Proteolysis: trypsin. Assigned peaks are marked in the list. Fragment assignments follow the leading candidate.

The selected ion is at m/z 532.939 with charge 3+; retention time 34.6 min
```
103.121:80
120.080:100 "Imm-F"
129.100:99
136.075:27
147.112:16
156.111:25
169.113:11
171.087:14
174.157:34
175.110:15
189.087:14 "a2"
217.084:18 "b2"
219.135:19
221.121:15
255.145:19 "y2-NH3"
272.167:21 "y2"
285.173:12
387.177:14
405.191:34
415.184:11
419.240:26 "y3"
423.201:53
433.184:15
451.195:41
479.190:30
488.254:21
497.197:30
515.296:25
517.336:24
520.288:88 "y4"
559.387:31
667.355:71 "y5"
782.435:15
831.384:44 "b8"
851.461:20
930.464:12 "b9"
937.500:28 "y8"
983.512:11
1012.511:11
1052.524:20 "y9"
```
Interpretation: TDSIKDGNVFTFPR
Assignment confidence: high, 99%
Modifications: none | Theoretical neutral mass: 1595.7944 Da | Bond coverage: 8 of 13 | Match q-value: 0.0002 | Measured neutral mass: 1595.795 Da